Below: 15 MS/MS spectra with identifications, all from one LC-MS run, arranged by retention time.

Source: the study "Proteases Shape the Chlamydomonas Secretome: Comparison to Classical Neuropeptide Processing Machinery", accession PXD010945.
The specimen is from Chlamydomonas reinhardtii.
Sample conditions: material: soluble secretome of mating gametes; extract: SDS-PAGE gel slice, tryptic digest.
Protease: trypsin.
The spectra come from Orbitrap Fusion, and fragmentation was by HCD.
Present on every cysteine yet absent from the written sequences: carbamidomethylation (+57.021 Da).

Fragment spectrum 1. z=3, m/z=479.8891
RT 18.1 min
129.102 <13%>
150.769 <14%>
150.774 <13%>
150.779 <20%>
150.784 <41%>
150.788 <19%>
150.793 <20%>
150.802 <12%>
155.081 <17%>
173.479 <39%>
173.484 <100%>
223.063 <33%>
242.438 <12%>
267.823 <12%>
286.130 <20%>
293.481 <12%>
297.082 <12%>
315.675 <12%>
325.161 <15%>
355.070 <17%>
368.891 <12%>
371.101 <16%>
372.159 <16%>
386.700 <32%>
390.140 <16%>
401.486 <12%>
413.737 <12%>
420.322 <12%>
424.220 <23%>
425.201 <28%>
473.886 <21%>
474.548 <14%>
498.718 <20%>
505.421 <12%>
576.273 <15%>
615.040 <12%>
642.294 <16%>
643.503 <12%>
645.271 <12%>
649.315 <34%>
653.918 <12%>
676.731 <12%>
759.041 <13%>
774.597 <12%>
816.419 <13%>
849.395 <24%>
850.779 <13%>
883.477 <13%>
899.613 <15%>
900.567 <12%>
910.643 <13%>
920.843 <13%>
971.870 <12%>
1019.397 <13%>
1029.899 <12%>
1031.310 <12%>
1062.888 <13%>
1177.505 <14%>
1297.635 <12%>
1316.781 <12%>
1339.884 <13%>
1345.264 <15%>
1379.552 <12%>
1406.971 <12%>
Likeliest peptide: QAELM[Oxidation]AESDDGKK (probable)
Formula: C57H96N16O25S; Precursor error: +0.1 ppm; Explained intensity: 17%; Precursor neutral mass: 1436.645 Da
Explained peaks: {"y1-H2O": 129.10, "y6 2+": 325.16, "b4-H2O": 424.22, "y8 2+": 425.20, "precursor-H2O 3+": 473.89, "y9 2+": 498.72, "b6-H2O": 642.29, "y6": 649.32, "y8": 849.40}

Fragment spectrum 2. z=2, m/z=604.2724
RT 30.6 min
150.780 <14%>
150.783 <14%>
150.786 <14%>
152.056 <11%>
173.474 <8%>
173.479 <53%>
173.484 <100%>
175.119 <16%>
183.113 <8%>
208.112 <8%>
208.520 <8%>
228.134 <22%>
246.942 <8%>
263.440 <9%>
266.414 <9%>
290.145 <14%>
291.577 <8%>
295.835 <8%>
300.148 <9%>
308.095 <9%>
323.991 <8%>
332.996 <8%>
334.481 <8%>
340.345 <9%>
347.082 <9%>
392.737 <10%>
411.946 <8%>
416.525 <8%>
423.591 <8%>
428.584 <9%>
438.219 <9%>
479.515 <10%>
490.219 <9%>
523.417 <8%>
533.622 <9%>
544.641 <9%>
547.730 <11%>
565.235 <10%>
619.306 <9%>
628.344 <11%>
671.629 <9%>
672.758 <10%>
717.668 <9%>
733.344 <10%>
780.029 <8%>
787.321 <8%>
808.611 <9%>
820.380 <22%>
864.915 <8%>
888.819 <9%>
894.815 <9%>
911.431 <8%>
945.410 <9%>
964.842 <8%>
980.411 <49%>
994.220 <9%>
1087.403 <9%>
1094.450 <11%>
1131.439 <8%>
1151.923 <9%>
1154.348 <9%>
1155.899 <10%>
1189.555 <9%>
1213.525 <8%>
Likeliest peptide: INCSNTLDDR (secure)
Formula: C46H78N16O20S; Precursor error: +0.3 ppm; Explained intensity: 21%; Precursor neutral mass: 1206.530 Da
Explained peaks: {"y1": 175.12, "b2": 228.13, "y2": 290.15, "y9 2+": 547.73, "y5": 619.31, "y6": 733.34, "y7": 820.38, "y8": 980.41, "y9": 1094.45}

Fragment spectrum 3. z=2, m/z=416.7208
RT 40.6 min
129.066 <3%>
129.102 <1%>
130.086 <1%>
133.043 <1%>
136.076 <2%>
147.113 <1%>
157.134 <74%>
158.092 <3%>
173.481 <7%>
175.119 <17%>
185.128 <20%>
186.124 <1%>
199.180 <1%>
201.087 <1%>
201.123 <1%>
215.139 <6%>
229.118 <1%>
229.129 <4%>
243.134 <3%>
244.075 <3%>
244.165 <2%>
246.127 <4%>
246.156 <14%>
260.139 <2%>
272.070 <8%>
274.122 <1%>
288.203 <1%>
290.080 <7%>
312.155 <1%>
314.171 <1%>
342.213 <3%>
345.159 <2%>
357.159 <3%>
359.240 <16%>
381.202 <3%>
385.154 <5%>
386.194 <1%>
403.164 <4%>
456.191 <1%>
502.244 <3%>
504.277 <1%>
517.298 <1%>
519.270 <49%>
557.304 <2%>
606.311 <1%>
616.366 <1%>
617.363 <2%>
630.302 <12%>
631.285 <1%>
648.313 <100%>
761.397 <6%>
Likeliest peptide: ALECLAR (secure)
Formula: C34H61N11O11S; Precursor error: -0.3 ppm; Explained intensity: 90%; Precursor neutral mass: 831.427 Da
Explained peaks: {"imm(C(cam))": 133.04, "a2": 157.13, "y1-NH3": 158.09, "y1": 175.12, "b2": 185.13, "int LE-CO": 215.14, "y2-NH3": 229.13, "int LE": 243.13, "int CL-CO": 246.13, "y2": 246.16, "y4 2+": 260.14, "int EC-H2O": 272.07, "int CL": 274.12, "int EC": 290.08, "b3": 314.17, "y3-NH3": 342.21, "int CLA": 345.16, "y3": 359.24, "y6 2+": 381.20, "int LEC-H2O": 385.15, "int LEC": 403.16, "b4-H2O": 456.19, "y4-NH3": 502.24, "y4": 519.27, "y5-H2O": 630.30, "y5-NH3": 631.29, "y5": 648.31, "y6": 761.40}

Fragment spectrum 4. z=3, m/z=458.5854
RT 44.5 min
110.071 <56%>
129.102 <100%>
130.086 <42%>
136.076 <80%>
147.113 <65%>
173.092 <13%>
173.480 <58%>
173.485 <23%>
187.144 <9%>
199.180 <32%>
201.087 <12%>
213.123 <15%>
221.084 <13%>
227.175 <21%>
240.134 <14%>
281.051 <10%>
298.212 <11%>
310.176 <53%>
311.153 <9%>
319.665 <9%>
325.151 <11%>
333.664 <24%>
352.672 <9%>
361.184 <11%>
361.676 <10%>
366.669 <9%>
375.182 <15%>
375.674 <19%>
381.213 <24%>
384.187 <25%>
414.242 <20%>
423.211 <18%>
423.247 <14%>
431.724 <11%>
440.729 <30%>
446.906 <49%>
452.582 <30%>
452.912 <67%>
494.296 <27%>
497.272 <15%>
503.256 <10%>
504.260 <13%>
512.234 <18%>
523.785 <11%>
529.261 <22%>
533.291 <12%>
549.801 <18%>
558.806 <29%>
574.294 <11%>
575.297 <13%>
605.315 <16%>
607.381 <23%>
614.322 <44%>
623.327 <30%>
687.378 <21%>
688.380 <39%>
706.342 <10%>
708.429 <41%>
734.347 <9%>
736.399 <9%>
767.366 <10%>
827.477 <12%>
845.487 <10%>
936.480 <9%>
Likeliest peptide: KEAAEHTLLAYK (secure)
Formula: C62H100N16O19; Precursor error: -0.5 ppm; Explained intensity: 74%; Precursor neutral mass: 1372.734 Da
Explained peaks: {"imm(H)": 110.07, "y1-H2O": 129.10, "y1-NH3": 130.09, "imm(Y)": 136.08, "y1": 147.11, "int EA-CO": 173.09, "int LL-CO": 199.18, "int EA": 201.09, "int LL": 227.18, "b2-H2O": 240.13, "int LLA": 298.21, "y2": 310.18, "b6-NH3 2+": 325.15, "b6 2+": 333.66, "b7-H2O 2+": 375.18, "b7-NH3 2+": 375.67, "y3": 381.21, "b7 2+": 384.19, "y7-H2O 2+": 414.24, "y7 2+": 423.25, "b8-H2O 2+": 431.72, "b8 2+": 440.73, "precursor-H2O 3+": 452.58, "precursor-NH3 3+": 452.91, "y4": 494.30, "b9 2+": 497.27, "b5-NH3": 512.23, "b10-H2O 2+": 523.79, "b5": 529.26, "y10-H2O 2+": 549.80, "y10 2+": 558.81, "b11-H2O 2+": 605.32, "y5": 607.38, "b11 2+": 614.32, "y11 2+": 623.33, "precursor 2+": 687.38, "y6": 708.43, "b7": 767.37, "y7-H2O": 827.48, "y7": 845.49}

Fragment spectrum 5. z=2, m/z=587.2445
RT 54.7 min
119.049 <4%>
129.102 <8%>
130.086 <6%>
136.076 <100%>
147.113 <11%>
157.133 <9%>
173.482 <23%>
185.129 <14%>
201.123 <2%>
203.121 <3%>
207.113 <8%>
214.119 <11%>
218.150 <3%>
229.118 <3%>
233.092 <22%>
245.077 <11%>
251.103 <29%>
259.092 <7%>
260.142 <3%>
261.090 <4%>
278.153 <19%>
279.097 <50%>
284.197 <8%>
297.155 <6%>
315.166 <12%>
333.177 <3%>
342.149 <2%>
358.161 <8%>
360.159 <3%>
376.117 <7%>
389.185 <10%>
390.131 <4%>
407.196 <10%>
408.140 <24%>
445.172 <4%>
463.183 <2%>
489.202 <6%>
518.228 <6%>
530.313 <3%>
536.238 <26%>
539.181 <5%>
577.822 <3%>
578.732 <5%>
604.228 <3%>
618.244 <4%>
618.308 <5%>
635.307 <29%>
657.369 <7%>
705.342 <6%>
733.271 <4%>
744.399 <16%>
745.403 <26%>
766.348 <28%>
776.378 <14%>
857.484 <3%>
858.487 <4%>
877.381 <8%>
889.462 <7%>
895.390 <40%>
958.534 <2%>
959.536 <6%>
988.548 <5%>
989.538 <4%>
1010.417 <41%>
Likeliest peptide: YDEMVEEMK (secure)
Formula: C49H76N10O19S2; Precursor error: +1.3 ppm; Explained intensity: 67%; Precursor neutral mass: 1172.474 Da
Explained peaks: {"y1-H2O": 129.10, "y1-NH3": 130.09, "imm(Y)": 136.08, "y1": 147.11, "int VE-CO": 201.12, "int VE": 229.12, "int DE": 245.08, "a2": 251.10, "int EE": 259.09, "y2-H2O": 260.14, "b2-H2O": 261.09, "y2": 278.15, "b2": 279.10, "int EMV-H2O": 342.15, "int VEE": 358.16, "int EMV": 360.16, "int DEM": 376.12, "y3-H2O": 389.19, "b3-H2O": 390.13, "y3": 407.20, "b3": 408.14, "int EMVE": 489.20, "y4-H2O": 518.23, "y4": 536.24, "b4": 539.18, "precursor-NH3 2+": 578.73, "y5": 635.31, "y6": 766.35, "y7-H2O": 877.38, "y7": 895.39, "y8": 1010.42}
Another precursor seems to contribute: VNTISAGPLGSR [z=2] - b2 214.12, b3 315.17, y7 657.37, y8 744.40, y9 857.48, y10 958.53

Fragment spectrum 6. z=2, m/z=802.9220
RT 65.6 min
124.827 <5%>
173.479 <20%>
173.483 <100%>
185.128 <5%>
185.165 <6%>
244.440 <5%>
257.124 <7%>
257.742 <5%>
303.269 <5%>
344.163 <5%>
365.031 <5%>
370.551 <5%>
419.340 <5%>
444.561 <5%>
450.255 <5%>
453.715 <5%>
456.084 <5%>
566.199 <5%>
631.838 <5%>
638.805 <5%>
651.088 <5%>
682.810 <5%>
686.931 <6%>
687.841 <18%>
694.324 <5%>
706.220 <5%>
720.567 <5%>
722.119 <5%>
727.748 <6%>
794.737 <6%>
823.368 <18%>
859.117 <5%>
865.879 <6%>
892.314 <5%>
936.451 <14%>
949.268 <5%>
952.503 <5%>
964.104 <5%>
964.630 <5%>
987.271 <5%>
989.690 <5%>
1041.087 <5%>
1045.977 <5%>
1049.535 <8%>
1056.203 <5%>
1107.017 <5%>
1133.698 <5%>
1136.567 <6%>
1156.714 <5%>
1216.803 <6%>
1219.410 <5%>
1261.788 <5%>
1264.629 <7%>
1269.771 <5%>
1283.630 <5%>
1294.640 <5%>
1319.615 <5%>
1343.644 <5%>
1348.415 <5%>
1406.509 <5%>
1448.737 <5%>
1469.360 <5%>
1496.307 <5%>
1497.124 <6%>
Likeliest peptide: VLQQSLLEEDTTTK (secure)
Formula: C68H117N17O27; Precursor error: -0.6 ppm; Explained intensity: 18%; Precursor neutral mass: 1603.829 Da
Explained peaks: {"a2": 185.17, "y4": 450.26, "y12-H2O 2+": 687.84, "y6": 694.32, "y7": 823.37, "y8": 936.45, "y9": 1049.54, "y10": 1136.57, "y11": 1264.63}

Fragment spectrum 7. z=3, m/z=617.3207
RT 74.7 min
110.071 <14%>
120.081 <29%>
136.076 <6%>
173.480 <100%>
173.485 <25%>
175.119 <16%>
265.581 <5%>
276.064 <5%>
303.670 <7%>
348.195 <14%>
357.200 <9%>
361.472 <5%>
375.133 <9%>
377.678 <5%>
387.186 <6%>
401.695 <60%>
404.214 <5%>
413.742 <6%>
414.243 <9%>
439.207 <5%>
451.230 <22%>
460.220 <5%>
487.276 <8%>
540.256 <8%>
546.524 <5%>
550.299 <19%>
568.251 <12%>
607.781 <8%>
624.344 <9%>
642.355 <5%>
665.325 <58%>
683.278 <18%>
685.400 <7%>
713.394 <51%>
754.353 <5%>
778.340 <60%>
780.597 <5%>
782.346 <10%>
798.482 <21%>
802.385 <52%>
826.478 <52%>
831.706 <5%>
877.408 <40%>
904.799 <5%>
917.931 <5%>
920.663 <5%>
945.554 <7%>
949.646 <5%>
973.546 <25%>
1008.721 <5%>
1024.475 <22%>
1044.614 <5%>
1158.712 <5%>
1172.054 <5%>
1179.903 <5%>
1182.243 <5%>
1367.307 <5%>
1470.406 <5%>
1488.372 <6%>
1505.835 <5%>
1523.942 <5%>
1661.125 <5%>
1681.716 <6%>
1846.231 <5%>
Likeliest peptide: LRPSTSALFVCDVQEK (probable)
Formula: C80H132N22O26S; Precursor error: -0.1 ppm; Explained intensity: 43%; Precursor neutral mass: 1848.940 Da
Explained peaks: {"imm(F)": 120.08, "b3-H2O 2+": 175.12, "int CD": 276.06, "b7-H2O 2+": 348.20, "b7 2+": 357.20, "int VCD": 375.13, "y3-NH3": 387.19, "y3": 404.21, "b8 2+": 413.74, "y7 2+": 439.21, "b9 2+": 487.28, "b6-H2O": 624.34, "b6": 642.36, "a7": 685.40, "b7": 713.39, "y6": 778.34, "a8": 798.48, "b8": 826.48, "y7": 877.41, "a9": 945.55, "b9": 973.55, "y8": 1024.48}

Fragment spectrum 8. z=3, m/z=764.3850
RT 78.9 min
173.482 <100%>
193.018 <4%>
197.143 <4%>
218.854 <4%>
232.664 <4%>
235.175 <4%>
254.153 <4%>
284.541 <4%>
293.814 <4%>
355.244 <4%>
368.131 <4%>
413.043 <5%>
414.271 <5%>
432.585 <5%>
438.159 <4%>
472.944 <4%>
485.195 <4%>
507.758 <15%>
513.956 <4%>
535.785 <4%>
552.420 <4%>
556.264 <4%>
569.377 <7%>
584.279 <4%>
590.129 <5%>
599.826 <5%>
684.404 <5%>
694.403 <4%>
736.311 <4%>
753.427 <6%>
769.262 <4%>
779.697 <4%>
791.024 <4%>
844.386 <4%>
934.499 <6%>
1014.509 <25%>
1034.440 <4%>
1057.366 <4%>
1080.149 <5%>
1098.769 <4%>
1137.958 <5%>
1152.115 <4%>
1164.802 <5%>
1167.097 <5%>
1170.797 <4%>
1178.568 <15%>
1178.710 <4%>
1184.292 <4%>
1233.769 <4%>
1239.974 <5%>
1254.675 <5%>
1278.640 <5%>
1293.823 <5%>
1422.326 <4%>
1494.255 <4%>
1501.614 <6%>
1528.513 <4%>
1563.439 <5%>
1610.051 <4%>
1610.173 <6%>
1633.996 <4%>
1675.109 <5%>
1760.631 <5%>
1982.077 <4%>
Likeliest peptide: RVVTIDSYEDVPENDEVALK (probable)
Formula: C99H159N25O37; Precursor error: +0.1 ppm; Explained intensity: 19%; Precursor neutral mass: 2290.133 Da
Explained peaks: {"b3": 355.24, "y9 2+": 507.76, "b5": 569.38, "b6": 684.40, "b7-H2O": 753.43, "b8": 934.50, "y9": 1014.51, "b10": 1178.57}

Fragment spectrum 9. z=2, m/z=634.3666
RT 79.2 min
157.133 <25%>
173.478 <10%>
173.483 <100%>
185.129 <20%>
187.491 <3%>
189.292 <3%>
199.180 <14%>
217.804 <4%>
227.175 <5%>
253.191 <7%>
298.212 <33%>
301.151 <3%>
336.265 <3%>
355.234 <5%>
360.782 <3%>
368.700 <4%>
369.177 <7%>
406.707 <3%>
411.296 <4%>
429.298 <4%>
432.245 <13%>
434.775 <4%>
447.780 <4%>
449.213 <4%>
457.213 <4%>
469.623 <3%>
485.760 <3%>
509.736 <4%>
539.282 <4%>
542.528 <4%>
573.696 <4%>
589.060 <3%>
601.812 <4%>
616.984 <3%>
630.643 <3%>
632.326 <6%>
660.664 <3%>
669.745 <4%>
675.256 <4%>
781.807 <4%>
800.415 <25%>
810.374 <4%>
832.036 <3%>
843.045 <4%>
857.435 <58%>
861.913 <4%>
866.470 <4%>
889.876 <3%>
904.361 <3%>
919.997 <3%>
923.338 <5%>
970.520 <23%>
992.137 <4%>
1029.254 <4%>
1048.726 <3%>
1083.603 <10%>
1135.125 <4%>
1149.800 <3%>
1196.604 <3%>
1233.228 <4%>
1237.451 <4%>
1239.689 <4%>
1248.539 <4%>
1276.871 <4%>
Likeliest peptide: AILIGPAAEVADK (secure)
Formula: C57H98N14O18; Precursor error: +0.2 ppm; Explained intensity: 47%; Precursor neutral mass: 1266.719 Da
Explained peaks: {"a2": 157.13, "b2": 185.13, "int IL-CO": 199.18, "int IL": 227.18, "b3": 298.21, "int PAAE": 369.18, "b4": 411.30, "y4": 432.25, "y10 2+": 485.76, "int PAAEVA": 539.28, "y6": 632.33, "y8": 800.42, "y9": 857.44, "y10": 970.52, "y11": 1083.60}

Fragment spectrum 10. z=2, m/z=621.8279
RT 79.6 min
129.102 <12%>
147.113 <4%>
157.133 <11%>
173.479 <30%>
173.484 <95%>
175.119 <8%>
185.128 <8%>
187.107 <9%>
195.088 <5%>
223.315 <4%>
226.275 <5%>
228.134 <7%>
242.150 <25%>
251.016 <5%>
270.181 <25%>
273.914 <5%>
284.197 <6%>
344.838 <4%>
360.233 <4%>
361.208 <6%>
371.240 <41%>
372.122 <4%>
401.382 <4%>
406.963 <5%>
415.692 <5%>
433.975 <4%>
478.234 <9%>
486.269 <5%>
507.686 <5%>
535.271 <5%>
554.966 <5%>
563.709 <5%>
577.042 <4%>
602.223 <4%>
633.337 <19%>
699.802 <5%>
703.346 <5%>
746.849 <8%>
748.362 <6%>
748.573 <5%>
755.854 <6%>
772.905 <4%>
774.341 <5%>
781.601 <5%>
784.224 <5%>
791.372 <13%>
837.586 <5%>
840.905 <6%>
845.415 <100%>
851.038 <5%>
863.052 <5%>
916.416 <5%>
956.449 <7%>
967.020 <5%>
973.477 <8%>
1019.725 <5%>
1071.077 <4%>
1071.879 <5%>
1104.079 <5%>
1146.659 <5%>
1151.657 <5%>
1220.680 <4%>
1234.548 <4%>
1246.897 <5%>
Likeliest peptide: GVIQPDFDPVR (secure)
Formula: C56H87N15O17; Precursor error: +0.7 ppm; Explained intensity: 37%; Precursor neutral mass: 1241.641 Da
Explained peaks: {"a2": 129.10, "y1": 175.12, "b3": 270.18, "y3": 371.24, "y8-H2O 2+": 478.23, "y4": 486.27, "y9-NH3 2+": 535.27, "y5": 633.34, "y6": 748.36, "y7": 845.42, "y8-NH3": 956.45, "y8": 973.48}

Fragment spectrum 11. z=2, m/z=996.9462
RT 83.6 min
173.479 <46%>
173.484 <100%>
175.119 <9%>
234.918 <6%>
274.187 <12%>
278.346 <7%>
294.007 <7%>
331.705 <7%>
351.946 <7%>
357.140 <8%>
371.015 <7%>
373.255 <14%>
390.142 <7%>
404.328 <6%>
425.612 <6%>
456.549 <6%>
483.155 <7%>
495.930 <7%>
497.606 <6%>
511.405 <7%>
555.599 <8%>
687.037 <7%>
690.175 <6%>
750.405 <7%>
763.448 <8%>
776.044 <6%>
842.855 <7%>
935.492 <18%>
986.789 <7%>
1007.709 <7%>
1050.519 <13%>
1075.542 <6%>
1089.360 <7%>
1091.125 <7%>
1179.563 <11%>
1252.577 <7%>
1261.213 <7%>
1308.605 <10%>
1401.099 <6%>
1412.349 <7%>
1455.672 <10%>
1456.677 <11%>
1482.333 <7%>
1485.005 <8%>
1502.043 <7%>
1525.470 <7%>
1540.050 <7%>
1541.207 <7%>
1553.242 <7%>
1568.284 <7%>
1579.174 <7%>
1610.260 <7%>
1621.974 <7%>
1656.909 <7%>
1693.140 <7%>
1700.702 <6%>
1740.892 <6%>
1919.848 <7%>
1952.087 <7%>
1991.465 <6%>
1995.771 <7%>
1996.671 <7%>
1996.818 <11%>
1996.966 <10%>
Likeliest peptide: YSGTEFEEDGDNYIVVR (secure)
Formula: C87H125N21O33; Precursor error: +1.5 ppm; Explained intensity: 19%; Precursor neutral mass: 1991.878 Da
Explained peaks: {"y1": 175.12, "y2": 274.19, "y3": 373.26, "y6": 763.45, "y8": 935.49, "y9": 1050.52, "y10": 1179.56, "y11": 1308.61, "y12": 1455.67, "y12 13C": 1456.68}

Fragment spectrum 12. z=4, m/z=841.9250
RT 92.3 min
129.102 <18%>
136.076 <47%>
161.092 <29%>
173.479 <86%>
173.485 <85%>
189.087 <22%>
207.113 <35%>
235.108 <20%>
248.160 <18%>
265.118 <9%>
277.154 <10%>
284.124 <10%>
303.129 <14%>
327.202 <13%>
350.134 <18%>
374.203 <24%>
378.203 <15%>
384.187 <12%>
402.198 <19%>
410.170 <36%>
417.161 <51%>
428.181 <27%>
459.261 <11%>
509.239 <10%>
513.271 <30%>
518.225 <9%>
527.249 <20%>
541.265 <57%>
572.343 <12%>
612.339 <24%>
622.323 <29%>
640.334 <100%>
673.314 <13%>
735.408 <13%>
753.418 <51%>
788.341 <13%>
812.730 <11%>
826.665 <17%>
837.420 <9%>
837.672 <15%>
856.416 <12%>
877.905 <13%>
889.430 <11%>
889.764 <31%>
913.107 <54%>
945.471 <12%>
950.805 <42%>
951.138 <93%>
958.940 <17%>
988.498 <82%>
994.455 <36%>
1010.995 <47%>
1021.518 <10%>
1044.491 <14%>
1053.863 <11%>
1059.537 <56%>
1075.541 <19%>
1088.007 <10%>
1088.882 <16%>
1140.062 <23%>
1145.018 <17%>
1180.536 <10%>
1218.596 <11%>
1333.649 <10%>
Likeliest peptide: TSGGVLLATESAEKPTFGTVVAVGEGREDEETK (probable)
Formula: C143H234N38O55; Precursor error: +0.8 ppm; Explained intensity: 41%; Precursor neutral mass: 3363.671 Da
Explained peaks: {"y1-H2O": 129.10, "a2": 161.09, "b2": 189.09, "y2": 248.16, "b4": 303.13, "int KPT": 327.20, "a5": 374.20, "b5-H2O": 384.19, "b5": 402.20, "int ESAE": 417.16, "y23 3+": 812.73, "precursor-H2O 4+": 837.42, "precursor-NH3 4+": 837.67, "y25 3+": 889.43, "y25 3+ 13C": 889.76, "y26 3+": 913.11, "y27 3+": 950.81, "y27 3+ 13C": 951.14, "y28 3+": 988.50, "y19 2+": 1011.00, "y29 3+": 1021.52, "y31 3+": 1059.54, "y23 2+": 1218.60, "y25 2+": 1333.65}

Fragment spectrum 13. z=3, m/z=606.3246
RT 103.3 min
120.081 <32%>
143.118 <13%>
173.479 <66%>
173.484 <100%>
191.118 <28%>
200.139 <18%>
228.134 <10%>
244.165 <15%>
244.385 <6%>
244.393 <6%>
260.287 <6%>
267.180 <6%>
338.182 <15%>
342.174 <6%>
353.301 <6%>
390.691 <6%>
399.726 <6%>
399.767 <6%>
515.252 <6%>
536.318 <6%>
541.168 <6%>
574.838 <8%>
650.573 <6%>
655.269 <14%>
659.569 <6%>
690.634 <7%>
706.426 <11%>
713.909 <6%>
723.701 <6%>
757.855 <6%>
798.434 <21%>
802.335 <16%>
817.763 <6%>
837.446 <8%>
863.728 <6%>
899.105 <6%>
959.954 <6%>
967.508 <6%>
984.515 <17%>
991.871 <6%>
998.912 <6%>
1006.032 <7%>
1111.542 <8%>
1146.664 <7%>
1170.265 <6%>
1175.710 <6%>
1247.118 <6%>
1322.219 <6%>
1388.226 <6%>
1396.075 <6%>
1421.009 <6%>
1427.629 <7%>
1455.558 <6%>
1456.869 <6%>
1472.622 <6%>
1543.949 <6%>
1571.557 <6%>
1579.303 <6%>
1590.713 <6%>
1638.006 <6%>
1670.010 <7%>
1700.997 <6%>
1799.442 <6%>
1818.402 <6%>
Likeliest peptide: GITIIHAPIVFSDDYR (probable)
Formula: C84H129N21O24; Precursor error: +0.0 ppm; Explained intensity: 18%; Precursor neutral mass: 1815.952 Da
Explained peaks: {"imm(F)": 120.08, "a2": 143.12, "a3": 244.17, "y2": 338.18, "y5": 655.27, "b7": 706.43, "y6": 802.34, "y9": 1111.54}

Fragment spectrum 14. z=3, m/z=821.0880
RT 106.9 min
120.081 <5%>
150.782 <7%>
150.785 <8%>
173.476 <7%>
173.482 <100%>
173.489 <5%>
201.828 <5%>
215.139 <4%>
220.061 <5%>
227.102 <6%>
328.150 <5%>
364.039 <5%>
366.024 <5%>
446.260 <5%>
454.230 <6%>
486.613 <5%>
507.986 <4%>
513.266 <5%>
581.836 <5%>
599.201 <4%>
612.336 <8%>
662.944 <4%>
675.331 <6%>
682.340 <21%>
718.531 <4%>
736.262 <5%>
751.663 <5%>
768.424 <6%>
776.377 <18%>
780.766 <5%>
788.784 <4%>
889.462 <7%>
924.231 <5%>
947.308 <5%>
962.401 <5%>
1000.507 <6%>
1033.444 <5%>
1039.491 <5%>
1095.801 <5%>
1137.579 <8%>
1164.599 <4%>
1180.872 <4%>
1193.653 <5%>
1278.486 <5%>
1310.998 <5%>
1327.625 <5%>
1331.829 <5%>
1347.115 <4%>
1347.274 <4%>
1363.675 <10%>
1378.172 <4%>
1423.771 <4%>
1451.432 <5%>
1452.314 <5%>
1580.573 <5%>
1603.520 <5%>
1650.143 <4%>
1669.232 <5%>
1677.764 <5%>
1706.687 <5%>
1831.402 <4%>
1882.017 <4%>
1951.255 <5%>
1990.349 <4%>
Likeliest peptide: AAEQLVGVGSSVPETFLTNDDLAK (probable)
Formula: C107H173N27O39; Precursor error: +1.5 ppm; Explained intensity: 23%; Precursor neutral mass: 2460.242 Da
Explained peaks: {"imm(F)": 120.08, "int PET": 328.15, "y4": 446.26, "b5": 513.27, "b6": 612.34, "y6": 675.33, "y12 2+": 682.34, "b8": 768.42, "y7": 776.38, "y8": 889.46, "y10": 1137.58, "y12": 1363.68}

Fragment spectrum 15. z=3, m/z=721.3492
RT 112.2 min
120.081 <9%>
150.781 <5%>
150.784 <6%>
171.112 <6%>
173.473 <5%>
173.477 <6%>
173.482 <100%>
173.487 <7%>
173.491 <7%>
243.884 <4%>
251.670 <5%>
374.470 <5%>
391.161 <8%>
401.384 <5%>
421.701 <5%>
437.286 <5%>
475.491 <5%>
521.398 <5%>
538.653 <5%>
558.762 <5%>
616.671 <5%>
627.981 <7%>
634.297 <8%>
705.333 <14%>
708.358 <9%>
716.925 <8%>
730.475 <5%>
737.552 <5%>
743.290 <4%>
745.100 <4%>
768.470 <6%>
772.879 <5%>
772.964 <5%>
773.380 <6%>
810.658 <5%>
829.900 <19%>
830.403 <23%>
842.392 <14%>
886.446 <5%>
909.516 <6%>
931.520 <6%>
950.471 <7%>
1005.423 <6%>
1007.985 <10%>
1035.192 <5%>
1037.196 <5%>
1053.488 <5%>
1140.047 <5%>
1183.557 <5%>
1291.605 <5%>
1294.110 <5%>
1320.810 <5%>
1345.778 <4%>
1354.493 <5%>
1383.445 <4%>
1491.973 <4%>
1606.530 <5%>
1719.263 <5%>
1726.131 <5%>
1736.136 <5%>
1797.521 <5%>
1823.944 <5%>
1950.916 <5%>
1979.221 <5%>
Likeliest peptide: FDQINEAFELLHAGECLR (secure)
Formula: C95H144N26O30S; Precursor error: -0.2 ppm; Explained intensity: 29%; Precursor neutral mass: 2161.026 Da
Explained peaks: {"imm(F)": 120.08, "b3": 391.16, "y7 2+": 421.70, "y5": 634.30, "y6": 705.33, "y12 2+": 708.36, "y13 2+": 772.88, "y13 2+ 13C": 773.38, "y14 2+": 829.90, "y14 2+ 13C": 830.40, "y7": 842.39, "y15 2+": 886.45, "y16 2+": 950.47, "y17 2+": 1007.99}